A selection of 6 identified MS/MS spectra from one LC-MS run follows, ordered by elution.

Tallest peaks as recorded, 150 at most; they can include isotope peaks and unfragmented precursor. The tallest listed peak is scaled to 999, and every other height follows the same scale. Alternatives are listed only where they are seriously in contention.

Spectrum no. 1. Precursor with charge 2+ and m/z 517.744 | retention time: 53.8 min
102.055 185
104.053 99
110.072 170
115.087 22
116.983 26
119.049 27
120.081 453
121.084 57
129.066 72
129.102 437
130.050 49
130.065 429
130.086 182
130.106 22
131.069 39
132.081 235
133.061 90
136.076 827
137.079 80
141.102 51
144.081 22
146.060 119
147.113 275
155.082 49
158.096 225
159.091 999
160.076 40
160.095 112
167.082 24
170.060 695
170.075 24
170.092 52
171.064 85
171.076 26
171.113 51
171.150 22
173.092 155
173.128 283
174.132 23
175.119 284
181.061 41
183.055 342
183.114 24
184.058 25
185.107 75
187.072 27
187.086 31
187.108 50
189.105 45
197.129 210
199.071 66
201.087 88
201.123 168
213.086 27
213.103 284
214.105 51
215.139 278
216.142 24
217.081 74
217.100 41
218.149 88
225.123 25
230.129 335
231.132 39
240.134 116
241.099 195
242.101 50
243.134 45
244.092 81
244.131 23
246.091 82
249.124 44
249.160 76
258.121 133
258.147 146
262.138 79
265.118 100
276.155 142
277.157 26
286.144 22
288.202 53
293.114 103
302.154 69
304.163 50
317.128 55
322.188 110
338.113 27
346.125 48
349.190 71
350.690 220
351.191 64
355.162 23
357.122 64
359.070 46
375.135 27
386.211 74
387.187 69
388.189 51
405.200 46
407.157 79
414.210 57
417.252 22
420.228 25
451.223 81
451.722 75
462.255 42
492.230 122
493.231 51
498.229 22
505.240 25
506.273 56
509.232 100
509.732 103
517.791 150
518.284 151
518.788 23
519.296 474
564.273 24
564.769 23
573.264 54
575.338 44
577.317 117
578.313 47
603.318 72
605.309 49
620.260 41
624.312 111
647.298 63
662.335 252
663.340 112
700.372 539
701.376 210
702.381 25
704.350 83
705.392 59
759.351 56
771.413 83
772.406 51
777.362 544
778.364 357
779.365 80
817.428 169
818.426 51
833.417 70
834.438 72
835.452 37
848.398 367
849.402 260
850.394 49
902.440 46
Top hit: WAN(deam)GLSEEK [99%]
Mods: deamidation on N3
Formula: C45H67N11O17
Bonds covered: 8 of 8
Observed mass: 1033.473 Da
Residues the ladder does not order: none
Explained peaks:
- 102.055: immonium E
- 129.102: y1-H2O
- 130.086: y1-NH3
- 147.113: y1
- 159.091: immonium W
- 160.095: immonium W M+1
- 230.129: a2
- 231.132: a2 M+1
- 244.092: int AN(deam)G
- 258.121: b2
- 258.147: y2-H2O
- 276.155: y2
- 277.157: y2 M+1
- 346.125: int SEE
- 387.187: y3-H2O
- 405.200: y3
- 492.230: y4
- 493.231: y4 M+1
- 509.232: precursor-NH3^2+
- 509.732: precursor-NH3^2+ M+1
- 605.309: y5
- 662.335: y6
- 663.340: y6 M+1
- 759.351: y7-H2O
- 777.362: y7
- 778.364: y7 M+1
- 779.365: y7 M+2
- 848.398: y8
- 849.402: y8 M+1

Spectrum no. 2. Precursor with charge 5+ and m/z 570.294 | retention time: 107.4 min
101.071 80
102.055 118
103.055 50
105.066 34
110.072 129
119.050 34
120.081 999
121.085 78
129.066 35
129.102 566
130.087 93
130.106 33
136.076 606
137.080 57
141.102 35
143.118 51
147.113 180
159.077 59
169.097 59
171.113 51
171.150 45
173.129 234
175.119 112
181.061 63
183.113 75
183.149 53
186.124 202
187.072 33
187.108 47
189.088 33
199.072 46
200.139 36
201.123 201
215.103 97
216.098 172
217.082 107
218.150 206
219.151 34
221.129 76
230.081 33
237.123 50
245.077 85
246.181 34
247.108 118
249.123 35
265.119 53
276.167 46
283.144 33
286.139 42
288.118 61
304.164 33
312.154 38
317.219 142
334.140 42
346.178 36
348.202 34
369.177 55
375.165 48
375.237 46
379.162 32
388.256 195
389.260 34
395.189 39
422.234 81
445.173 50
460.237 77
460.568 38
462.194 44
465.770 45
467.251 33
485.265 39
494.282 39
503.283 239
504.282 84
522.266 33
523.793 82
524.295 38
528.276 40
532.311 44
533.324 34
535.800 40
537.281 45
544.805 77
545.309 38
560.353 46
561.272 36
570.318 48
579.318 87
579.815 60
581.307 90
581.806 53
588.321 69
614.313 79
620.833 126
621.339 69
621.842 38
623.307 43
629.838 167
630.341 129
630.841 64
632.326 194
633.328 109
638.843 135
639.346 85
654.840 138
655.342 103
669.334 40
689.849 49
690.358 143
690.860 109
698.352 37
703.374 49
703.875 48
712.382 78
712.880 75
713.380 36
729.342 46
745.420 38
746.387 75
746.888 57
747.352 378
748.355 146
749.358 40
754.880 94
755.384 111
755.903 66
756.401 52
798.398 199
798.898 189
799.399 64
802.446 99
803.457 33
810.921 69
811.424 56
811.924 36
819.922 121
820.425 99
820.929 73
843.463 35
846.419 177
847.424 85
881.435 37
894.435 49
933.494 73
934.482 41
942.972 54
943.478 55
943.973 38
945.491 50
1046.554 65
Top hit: GKPIHHFLGTSTFSQYTVVDEN(deam)AVAK [99%]
Mods: deamidation on N22
Formula: C129H195N33O40
Bonds covered: 19 of 25
Observed mass: 2846.434 Da
Residues the ladder does not order: G1-K2, P3-H5, H6-L8, Y16-T17
Explained peaks:
- 101.071: immonium Q
- 102.055: immonium E
- 110.072: immonium H
- 120.081: immonium F
- 121.085: immonium F M+1
- 129.102: y1-H2O
- 130.087: y1-NH3
- 130.106: y1-H2O M+1
- 136.076: immonium Y
- 137.080: immonium Y M+1
- 143.118: int LG-CO
- 147.113: y1
- 159.077: int GT
- 169.097: b2-NH3
- 171.113: int LG
- 186.124: b2
- 187.072: int N(deam)A
- 187.108: int VD-CO
- 189.088: int TS
- 200.139: y2-H2O
- 201.123: y2-NH3
- 215.103: int VD
- 216.098: int SQ
- 217.082: int DE-CO
- 218.150: y2
- 219.151: y2 M+1
- 221.129: int TF-CO
- 237.123: int YT-CO
- 245.077: int DE
- 247.108: int YT-H2O
- 249.123: int TF
- 265.119: int YT
- 286.139: int N(deam)AV
- 317.219: y3
- 348.202: int PIH
- 379.162: int SQY
- 388.256: y4
- 389.260: y4 M+1
- 465.770: b8^2+
- 485.265: int PIHH
- 494.282: b9^2+
- 503.283: y5
- 504.282: y5 M+1
- 533.324: b5
- 535.800: b10-H2O^2+
- 544.805: b10^2+
- 545.309: b10^2+ M+1
- 579.318: b11-H2O^2+
- 579.815: b11-H2O^2+ M+1
- 588.321: b11^2+
- 614.313: y6-H2O
- 629.838: b12-H2O^2+
- 630.341: b12-H2O^2+ M+1
- 630.841: b12-H2O^2+ M+2
- 632.326: y6
- 633.328: y6 M+1
- 638.843: b12^2+
- 639.346: b12^2+ M+1
- 669.334: y12^2+
- 703.374: b13-H2O^2+
- 703.875: b13-H2O^2+ M+1
- 712.382: b13^2+
- 712.880: b13^2+ M+1
- 713.380: b13^2+ M+2
- 729.342: y7-H2O
- 745.420: int PIHHFL
- 747.352: y7
- 748.355: y7 M+1
- 749.358: y7 M+2
- 810.921: b15-H2O^2+
- 811.424: b15-H2O^2+ M+1
- 811.924: b15-H2O^2+ M+2
- 819.922: b15^2+
- 820.425: b15^2+ M+1
- 820.929: b15^2+ M+2
- 846.419: y8
- 847.424: y8 M+1
- 942.972: b17-H2O^2+
- 943.478: b17-H2O^2+ M+1
- 943.973: b17-H2O^2+ M+2
- 945.491: y9

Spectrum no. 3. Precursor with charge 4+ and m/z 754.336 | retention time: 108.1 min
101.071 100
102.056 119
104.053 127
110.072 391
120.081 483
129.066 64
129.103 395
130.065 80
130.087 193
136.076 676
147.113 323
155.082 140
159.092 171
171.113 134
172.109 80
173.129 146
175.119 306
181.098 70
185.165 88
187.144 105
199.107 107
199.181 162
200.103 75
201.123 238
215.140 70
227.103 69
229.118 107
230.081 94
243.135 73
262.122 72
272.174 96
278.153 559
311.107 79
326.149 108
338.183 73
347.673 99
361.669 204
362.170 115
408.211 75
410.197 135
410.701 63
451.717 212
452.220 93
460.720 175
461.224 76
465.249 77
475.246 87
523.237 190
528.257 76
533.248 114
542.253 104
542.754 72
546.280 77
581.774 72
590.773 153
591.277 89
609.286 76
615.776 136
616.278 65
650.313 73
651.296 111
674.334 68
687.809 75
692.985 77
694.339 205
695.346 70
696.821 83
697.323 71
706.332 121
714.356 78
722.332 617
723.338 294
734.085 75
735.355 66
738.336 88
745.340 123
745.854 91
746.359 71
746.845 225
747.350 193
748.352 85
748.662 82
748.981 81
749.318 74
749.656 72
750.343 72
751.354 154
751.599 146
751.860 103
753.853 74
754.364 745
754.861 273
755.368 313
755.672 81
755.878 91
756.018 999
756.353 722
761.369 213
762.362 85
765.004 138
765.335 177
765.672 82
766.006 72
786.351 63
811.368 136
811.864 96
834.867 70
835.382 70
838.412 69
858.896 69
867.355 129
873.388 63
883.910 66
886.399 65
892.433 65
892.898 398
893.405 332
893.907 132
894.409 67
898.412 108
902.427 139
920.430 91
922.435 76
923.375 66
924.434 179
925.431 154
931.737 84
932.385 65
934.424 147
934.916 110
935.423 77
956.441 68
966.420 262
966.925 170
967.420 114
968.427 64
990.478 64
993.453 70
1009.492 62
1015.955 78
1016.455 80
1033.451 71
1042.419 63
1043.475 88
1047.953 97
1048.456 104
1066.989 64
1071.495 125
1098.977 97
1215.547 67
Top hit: NHRDAGAPTYM(ox)YEFQYRPSFSSDMK [99%]
Mods: oxidation on M11
Formula: C132H188N36O42S2
Bonds covered: 13 of 24
Observed mass: 3013.315 Da
Residues the ladder does not order: N1-R3, A5-G6, F14-Q15, Y16-D23
Explained peaks:
- 101.071: immonium Q
- 102.056: immonium E
- 104.053: immonium M
- 110.072: immonium H
- 120.081: immonium F
- 129.066: int AG
- 129.103: y1-H2O
- 130.087: y1-NH3
- 136.076: immonium Y
- 147.113: y1
- 171.113: int PT-CO
- 181.098: int PT-H2O
- 199.107: int PT
- 200.103: int AGA
- 262.122: b4^2+
- 278.153: y2
- 311.107: int YM(ox)
- 326.149: b6^2+
- 361.669: b7^2+
- 362.170: int PTY
- 408.211: b3
- 410.197: b8^2+
- 410.701: b8^2+ M+1
- 451.717: b9-H2O^2+
- 452.220: b9-H2O^2+ M+1
- 460.720: b9^2+
- 461.224: b9^2+ M+1
- 523.237: b4
- 533.248: b10-H2O^2+
- 542.253: b10^2+
- 542.754: b10^2+ M+1
- 609.286: y10^2+
- 615.776: b11^2+
- 616.278: b11^2+ M+1
- 651.296: b6
- 694.339: a7
- 695.346: a7 M+1
- 722.332: b7
- 723.338: b7 M+1
- 738.336: y12-NH3^2+
- 746.845: y12^2+
- 747.350: y12^2+ M+1
- 765.004: y18^3+
- 765.335: y18^3+ M+1
- 765.672: y18^3+ M+2
- 766.006: y18^3+ M+3
- 811.368: y13^2+
- 811.864: y13^2+ M+1
- 892.433: a9
- 892.898: y14^2+
- 893.405: y14^2+ M+1
- 893.907: y14^2+ M+2
- 894.409: y14^2+ M+3
- 902.427: b9-H2O
- 920.430: b9
- 934.424: y15-CH4SO^2+
- 966.420: y15^2+
- 966.925: y15^2+ M+1
- 967.420: y15^2+ M+2
- 1015.955: y16-CH4SO^2+
- 1016.455: y16-CH4SO^2+ M+1
- 1047.953: y16^2+
- 1048.456: y16^2+ M+1
- 1098.977: b18-NH3^2+
- 1215.547: b20-H2O^2+

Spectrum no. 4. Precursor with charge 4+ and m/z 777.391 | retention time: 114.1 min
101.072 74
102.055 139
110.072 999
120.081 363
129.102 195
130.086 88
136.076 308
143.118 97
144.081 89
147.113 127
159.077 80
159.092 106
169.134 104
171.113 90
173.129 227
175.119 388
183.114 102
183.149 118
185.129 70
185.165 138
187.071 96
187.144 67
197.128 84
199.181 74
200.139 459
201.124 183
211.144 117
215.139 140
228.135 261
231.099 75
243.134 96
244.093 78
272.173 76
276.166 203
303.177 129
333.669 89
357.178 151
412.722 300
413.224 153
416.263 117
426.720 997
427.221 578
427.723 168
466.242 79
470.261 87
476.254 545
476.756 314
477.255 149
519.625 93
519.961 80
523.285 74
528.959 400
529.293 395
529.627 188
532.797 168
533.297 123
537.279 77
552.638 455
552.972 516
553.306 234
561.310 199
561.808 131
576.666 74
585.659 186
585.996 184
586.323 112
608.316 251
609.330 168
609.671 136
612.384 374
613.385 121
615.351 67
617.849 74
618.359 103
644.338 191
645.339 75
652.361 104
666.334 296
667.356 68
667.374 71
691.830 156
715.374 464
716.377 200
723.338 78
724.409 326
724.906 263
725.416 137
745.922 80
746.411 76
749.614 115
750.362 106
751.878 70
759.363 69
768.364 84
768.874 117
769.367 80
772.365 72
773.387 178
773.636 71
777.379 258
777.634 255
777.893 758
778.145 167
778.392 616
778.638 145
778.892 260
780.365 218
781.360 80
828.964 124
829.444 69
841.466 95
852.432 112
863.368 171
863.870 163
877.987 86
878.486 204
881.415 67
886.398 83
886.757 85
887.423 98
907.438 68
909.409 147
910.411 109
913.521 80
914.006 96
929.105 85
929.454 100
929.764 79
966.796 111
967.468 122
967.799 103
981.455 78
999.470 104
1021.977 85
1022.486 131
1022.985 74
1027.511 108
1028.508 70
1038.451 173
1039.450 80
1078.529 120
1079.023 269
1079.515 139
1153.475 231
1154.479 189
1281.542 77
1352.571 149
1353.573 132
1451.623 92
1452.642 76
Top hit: RLSGTEAHVLGLVNHAVAQN(deam)EEGDAAYQR [95%]
Mods: deamidation on N20
Formula: C131H208N42O46
Bonds covered: 22 of 28
Observed mass: 3105.535 Da
Residues the ladder does not order: R1-E6, V13-N14
Explained peaks:
- 101.072: immonium Q
- 102.055: immonium E
- 110.072: immonium H
- 136.076: immonium Y
- 143.118: int LG-CO
- 159.077: int GT
- 171.113: int LG
- 173.129: int LS-CO
- 175.119: y1
- 183.114: int LS-H2O
- 187.071: int EG
- 201.124: int LS
- 231.099: int TE
- 244.093: int QN(deam)
- 303.177: y2
- 426.720: b8^2+
- 427.221: b8^2+ M+1
- 427.723: b8^2+ M+2
- 466.242: y3
- 476.254: b9^2+
- 476.756: b9^2+ M+1
- 477.255: b9^2+ M+2
- 528.959: b15^3+
- 529.293: b15^3+ M+1
- 529.627: b15^3+ M+2
- 532.797: b10^2+
- 533.297: b10^2+ M+1
- 537.279: y4
- 552.638: b16^3+
- 552.972: b16^3+ M+1
- 553.306: b16^3+ M+2
- 561.310: b11^2+
- 561.808: b11^2+ M+1
- 585.659: b17^3+
- 585.996: b17^3+ M+1
- 608.316: y5
- 617.849: b12^2+
- 644.338: b6
- 645.339: b6 M+1
- 715.374: b7
- 716.377: b7 M+1
- 723.338: y6
- 724.409: b14^2+
- 724.906: b14^2+ M+1
- 780.365: y7
- 852.432: b8
- 877.987: b17^2+
- 909.409: y8
- 910.411: y8 M+1
- 1021.977: y19^2+
- 1022.486: y19^2+ M+1
- 1022.985: y19^2+ M+2
- 1038.451: y9
- 1039.450: y9 M+1
- 1078.529: y20^2+
- 1079.023: y20^2+ M+1
- 1153.475: y10
- 1154.479: y10 M+1
- 1281.542: y11
- 1352.571: y12
- 1353.573: y12 M+1

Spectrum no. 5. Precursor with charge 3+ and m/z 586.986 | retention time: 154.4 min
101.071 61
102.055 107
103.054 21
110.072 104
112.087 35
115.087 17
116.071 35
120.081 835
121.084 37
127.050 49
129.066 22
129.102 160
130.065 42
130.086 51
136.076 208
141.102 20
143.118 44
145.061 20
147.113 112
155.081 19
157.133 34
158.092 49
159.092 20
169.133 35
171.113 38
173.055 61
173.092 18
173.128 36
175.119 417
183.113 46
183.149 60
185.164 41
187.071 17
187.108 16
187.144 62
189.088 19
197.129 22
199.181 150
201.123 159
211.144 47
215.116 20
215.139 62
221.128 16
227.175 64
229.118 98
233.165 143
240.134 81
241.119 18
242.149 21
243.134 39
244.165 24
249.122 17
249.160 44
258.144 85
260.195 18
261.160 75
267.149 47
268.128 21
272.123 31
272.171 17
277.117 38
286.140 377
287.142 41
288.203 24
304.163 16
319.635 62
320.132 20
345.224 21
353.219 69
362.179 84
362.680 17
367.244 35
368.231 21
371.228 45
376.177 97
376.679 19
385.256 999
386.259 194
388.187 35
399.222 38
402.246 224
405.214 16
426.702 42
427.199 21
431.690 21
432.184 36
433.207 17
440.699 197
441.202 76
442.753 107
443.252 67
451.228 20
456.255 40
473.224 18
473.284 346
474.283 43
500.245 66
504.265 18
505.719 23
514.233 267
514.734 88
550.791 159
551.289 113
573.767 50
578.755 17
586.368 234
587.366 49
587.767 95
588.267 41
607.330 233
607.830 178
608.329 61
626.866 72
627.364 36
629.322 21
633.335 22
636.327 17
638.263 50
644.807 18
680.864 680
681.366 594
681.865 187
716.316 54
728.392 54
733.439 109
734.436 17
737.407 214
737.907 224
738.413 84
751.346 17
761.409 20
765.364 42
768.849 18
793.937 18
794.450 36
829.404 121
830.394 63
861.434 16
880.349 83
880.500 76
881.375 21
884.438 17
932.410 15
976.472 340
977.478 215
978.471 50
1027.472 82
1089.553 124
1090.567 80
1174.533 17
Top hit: GDLLFLTN(deam)RVEDPIR [99%]
Mods: deamidation on N8
Formula: C78H127N21O25
Bonds covered: 11 of 14
Observed mass: 1757.936 Da
Residues the ladder does not order: G1-D2, T7-N8, E11-D12
Explained peaks:
- 102.055: immonium E
- 112.087: immonium R-NH3
- 120.081: immonium F
- 121.084: immonium F M+1
- 145.061: a2
- 158.092: y1-NH3
- 173.055: b2
- 175.119: y1
- 183.149: int PI-CO
- 187.144: int LT-CO
- 197.129: int LT-H2O
- 199.181: int LL-CO
- 201.123: int DL-CO
- 211.144: int PI
- 215.139: int LT
- 227.175: int LL
- 229.118: int DL
- 233.165: int LF-CO
- 258.144: a3
- 261.160: int LF
- 268.128: b3-H2O
- 286.140: b3
- 287.142: b3 M+1
- 288.203: y2
- 367.244: y3-H2O
- 368.231: y3-NH3
- 371.228: a4
- 385.256: y3
- 386.259: y3 M+1
- 399.222: b4
- 442.753: y7^2+
- 443.252: y7^2+ M+1
- 500.245: int N(deam)RVE
- 550.791: y9^2+
- 551.289: y9^2+ M+1
- 607.330: y10^2+
- 607.830: y10^2+ M+1
- 608.329: y10^2+ M+2
- 629.322: y5
- 680.864: y11^2+
- 681.366: y11^2+ M+1
- 681.865: y11^2+ M+2
- 728.392: y6
- 737.407: y12^2+
- 737.907: y12^2+ M+1
- 738.413: y12^2+ M+2

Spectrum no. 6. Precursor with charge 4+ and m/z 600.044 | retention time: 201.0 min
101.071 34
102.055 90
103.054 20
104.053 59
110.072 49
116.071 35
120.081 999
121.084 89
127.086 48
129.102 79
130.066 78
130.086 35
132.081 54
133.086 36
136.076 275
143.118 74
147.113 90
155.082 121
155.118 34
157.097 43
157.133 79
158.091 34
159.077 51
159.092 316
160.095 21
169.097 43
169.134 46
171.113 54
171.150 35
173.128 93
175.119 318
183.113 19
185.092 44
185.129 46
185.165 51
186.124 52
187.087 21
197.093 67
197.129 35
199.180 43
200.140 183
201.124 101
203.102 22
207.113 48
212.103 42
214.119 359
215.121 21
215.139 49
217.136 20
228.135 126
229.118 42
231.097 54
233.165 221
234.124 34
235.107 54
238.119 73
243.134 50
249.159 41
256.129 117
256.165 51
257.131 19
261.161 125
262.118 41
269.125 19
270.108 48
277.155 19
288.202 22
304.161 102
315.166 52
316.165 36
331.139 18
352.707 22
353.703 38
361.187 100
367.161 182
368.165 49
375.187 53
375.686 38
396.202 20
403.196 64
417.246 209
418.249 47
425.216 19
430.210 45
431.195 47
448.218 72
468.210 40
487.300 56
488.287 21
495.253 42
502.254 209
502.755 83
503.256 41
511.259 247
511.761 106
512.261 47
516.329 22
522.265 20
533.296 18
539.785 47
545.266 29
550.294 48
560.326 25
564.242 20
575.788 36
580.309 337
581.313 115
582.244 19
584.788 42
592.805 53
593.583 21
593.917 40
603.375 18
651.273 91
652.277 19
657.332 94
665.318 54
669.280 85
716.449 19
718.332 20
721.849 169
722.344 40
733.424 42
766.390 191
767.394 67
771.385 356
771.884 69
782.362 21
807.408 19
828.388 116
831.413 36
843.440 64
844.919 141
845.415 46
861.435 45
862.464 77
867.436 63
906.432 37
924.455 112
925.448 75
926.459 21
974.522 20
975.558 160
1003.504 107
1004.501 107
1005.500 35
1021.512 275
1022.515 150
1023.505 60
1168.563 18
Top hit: VNFSPPGDTNSLFPGTWYLER [99%]
Mods: none
Formula: C111H157N27O33
Bonds covered: 12 of 20
Observed mass: 2396.147 Da
Residues the ladder does not order: V1-N2, P5-L12
Explained peaks:
- 102.055: immonium E
- 120.081: immonium F
- 121.084: immonium F M+1
- 127.086: int PG-CO
- 136.076: immonium Y
- 155.082: int PG
- 157.097: int SP-CO
- 158.091: y1-NH3
- 159.077: int GT
- 159.092: immonium W
- 160.095: immonium W M+1
- 173.128: int SL-CO
- 175.119: y1
- 183.113: int SL-H2O
- 185.092: int SP
- 186.124: a2
- 197.093: b2-NH3
- 201.124: int SL
- 207.113: int FS-CO
- 214.119: b2
- 215.121: b2 M+1
- 215.139: int LE-CO
- 233.165: int LF-CO
- 234.124: int NF-CO
- 235.107: int FS
- 238.119: int PGT-H2O
- 243.134: int LE
- 249.159: int YL-CO
- 256.129: int PGT
- 257.131: int PGT M+1
- 261.161: int LF
- 262.118: int NF
- 270.108: int PGD
- 277.155: int YL
- 304.161: y2
- 315.166: int NSL
- 361.187: b3
- 367.161: int PPGD
- 368.165: int PPGD M+1
- 375.187: y5-NH3^2+
- 375.686: y5-NH3^2+ M+1
- 403.196: int FPGT
- 417.246: y3
- 418.249: y3 M+1
- 425.216: y6-H2O^2+
- 430.210: b4-H2O
- 431.195: b4-NH3
- 448.218: b4
- 468.210: int PPGDT
- 502.254: y8-H2O^2+
- 502.755: y8-H2O^2+ M+1
- 503.256: y8-H2O^2+ M+2
- 511.259: y8^2+
- 511.761: y8^2+ M+1
- 512.261: y8^2+ M+2
- 575.788: y9-H2O^2+
- 580.309: y4
- 581.313: y4 M+1
- 584.788: y9^2+
- 766.390: y5
- 767.394: y5 M+1
- 867.436: y6
- 924.455: y7
- 1003.504: y8-H2O
- 1004.501: y8-H2O M+1
- 1005.500: y8-H2O M+2
- 1021.512: y8
- 1022.515: y8 M+1

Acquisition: Organism(s): Homo sapiens. Sample conditions: method: Q Exactive, LC-MS/MS. Digestion protease: trypsin. Dissociation method: HCD.